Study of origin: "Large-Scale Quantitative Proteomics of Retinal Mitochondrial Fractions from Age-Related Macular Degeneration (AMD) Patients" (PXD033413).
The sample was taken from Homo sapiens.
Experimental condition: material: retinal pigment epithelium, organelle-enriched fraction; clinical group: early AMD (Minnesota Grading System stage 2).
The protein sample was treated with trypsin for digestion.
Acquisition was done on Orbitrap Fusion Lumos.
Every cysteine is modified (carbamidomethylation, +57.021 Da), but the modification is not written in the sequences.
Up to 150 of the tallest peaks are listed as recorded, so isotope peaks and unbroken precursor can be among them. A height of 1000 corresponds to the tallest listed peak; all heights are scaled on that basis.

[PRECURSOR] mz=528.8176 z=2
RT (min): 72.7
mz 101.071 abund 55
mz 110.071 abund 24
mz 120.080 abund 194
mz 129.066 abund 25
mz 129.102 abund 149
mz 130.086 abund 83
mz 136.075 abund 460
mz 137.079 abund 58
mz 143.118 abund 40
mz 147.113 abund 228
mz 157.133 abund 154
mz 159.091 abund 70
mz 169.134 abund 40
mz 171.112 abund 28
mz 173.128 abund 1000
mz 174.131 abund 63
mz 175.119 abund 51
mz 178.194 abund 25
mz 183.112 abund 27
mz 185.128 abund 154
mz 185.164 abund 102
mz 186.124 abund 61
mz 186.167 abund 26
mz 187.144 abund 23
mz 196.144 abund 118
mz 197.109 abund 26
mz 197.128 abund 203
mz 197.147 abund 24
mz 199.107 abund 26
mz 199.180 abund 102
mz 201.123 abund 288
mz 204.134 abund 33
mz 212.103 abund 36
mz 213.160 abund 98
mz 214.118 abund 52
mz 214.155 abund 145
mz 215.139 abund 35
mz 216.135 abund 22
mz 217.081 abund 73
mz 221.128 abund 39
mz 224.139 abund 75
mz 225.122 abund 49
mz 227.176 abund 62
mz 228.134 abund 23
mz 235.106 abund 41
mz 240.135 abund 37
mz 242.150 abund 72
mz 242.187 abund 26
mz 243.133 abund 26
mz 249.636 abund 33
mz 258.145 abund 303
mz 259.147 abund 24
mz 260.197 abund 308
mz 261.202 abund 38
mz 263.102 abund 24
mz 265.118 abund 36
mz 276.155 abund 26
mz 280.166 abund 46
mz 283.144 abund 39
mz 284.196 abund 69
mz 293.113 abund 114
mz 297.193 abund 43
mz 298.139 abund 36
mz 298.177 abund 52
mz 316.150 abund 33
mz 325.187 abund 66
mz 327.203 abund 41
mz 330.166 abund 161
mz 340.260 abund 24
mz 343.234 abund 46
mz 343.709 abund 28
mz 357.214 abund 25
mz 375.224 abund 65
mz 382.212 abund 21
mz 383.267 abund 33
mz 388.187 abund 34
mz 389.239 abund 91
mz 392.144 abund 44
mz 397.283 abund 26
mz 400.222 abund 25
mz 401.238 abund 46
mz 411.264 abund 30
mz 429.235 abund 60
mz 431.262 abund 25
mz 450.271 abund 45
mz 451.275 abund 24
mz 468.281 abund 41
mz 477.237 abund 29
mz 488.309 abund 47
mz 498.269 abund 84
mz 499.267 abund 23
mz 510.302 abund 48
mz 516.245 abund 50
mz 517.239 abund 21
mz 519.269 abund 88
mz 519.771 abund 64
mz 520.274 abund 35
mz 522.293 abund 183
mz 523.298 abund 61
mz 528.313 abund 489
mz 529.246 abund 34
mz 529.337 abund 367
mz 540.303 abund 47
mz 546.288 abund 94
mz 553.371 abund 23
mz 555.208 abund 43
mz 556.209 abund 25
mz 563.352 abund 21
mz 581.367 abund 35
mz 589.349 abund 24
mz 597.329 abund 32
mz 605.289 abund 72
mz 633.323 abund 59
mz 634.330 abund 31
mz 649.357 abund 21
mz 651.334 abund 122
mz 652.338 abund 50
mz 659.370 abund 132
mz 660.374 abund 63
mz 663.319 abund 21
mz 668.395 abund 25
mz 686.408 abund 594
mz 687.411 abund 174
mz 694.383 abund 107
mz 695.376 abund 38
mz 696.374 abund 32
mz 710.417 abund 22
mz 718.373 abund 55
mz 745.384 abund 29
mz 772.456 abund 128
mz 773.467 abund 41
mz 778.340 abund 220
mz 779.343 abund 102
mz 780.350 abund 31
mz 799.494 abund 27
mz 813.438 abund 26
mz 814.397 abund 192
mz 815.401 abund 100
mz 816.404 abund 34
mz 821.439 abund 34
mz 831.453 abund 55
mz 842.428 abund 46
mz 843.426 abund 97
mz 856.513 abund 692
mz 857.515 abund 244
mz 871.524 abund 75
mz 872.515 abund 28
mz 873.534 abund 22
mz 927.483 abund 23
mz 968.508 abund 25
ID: TVGLPTVLEK (90%); alternatively TVGLPTVELK (10%)
The order of two neighbouring residues is in doubt.
Formula: C48H85N11O15 | Share of listed intensity explained: 34% | Bond coverage: 8 of 9 | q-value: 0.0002 | Source protein: Peroxisomal bifunctional enzyme (EHHADH, Q08426) | Residues: 669-678 | Protein's organism: Homo sapiens | Measured neutral mass: 1055.621 Da
Fragment ions for the leading candidate: [(173.128, "a(2)"), (856.513, "y(8)"), (686.408, "y(6)"), (258.145, "b(3)"), (201.123, "b(2)"), (857.515, "y(8) 13C"), (147.113, "y(1)"), (687.411, "y(6) 13C"), (129.102, "y(1)-H2O"), (389.239, "y(3)"), (130.086, "y(1)-NH3"), (174.131, "a(2) 13C"), (298.177, "int. PTV"), (488.309, "y(4)"), (540.303, "int. PTVLE"), (280.166, "int. PTV-H2O"), (450.271, "b(5)-H2O"), (468.281, "b(5)"), (240.135, "b(3)-H2O"), (343.709, "y(6)^2+"), (799.494, "y(7)"), (183.112, "b(2)-H2O"), (276.155, "y(2)"), (668.395, "b(7)"), (589.349, "y(5)"), (259.147, "b(3) 13C"), (451.275, "b(5)-H2O 13C")]